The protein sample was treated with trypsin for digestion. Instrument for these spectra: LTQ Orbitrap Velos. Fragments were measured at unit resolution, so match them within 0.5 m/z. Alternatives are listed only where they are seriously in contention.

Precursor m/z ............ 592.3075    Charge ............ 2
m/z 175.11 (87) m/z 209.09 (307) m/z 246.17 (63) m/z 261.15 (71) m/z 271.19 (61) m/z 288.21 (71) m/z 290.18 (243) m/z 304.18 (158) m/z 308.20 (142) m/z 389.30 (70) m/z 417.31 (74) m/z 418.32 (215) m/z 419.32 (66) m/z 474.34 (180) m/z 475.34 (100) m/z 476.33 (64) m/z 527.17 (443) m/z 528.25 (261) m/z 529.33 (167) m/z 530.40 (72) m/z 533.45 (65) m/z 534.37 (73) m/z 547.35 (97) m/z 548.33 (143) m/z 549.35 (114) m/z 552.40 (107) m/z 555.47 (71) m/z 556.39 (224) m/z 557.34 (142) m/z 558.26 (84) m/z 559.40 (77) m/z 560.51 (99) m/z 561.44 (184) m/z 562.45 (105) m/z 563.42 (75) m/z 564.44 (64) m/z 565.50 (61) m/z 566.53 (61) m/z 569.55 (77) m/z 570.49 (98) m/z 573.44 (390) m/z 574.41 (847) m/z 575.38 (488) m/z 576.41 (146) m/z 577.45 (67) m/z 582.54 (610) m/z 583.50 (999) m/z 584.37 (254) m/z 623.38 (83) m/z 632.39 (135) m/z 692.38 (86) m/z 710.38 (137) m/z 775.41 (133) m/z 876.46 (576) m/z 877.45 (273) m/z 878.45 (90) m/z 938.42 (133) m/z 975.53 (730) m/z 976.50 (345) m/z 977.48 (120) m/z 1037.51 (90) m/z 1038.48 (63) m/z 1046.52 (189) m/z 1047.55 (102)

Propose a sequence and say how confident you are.
HAVTE(me)ASPMVK (90%)

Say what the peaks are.
246.17 (y2) | 474.34 (y4) | 561.44 (y5) | 632.39 (y6) | 775.41 (y7) | 876.46 (y8) | 975.53 (y9) | 1046.52 (y10) | 209.09 (b2) | 308.20 (b3) | 552.40 (b5) | 623.38 (b6) | 710.38 (b7) | 938.42 (b9) | 1037.51 (b10) | 290.18 (b3-H2O) | 534.37 (b5-H2O) | 692.38 (b7-H2O) | 583.50 (p-H2O++) | 877.45 (y8 isotope) | 976.50 (y9 isotope) | 1038.48 (b10 isotope) | 1047.55 (y10 isotope)

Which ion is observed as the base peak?
m/z 583.50 is labelled p-H2O++, which refers to the whole peptide after loss of water.